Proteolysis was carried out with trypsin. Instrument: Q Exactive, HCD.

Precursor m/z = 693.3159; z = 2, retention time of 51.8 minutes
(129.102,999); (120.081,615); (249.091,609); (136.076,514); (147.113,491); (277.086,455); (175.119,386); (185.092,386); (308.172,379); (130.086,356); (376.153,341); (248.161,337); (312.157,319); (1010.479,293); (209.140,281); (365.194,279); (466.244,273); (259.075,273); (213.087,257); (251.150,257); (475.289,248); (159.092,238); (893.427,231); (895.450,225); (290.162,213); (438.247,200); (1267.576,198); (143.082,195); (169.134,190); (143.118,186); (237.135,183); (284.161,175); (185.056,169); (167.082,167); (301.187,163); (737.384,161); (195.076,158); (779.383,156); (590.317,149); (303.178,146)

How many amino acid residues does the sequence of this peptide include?
The peptide is 12 residues long.

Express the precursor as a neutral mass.
1384.617 Da, where the mass equals 2 times (m/z − 1.00728).

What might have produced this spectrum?
- M[Oxidation]EVDGTFDNLTK (very high)

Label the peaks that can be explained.
y1 at 147.113 | y2 at 248.161 | y4 at 475.289 | y5 at 590.317 | y6 at 737.384 | y8 at 895.450 | y9 at 1010.479 | b2 at 277.086 | b3 at 376.153 | y1-H2O at 129.102 | y1-NH3 at 130.086 | b2-CH4SO at 213.087 | b2-H2O at 259.075 | b3-CH4SO at 312.157 | a2 at 249.091 | imm(F) at 120.081

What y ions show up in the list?
y1, y2, y4, y5, y6, y8 and y9.

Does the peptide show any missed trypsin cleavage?
There are none.

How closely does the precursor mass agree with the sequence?
The calculated m/z is 693.3163, so the error is -0.6 ppm.

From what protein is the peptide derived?
Small ribosomal subunit protein uS2 (rpsB, Q73K75), residues 120 to 131.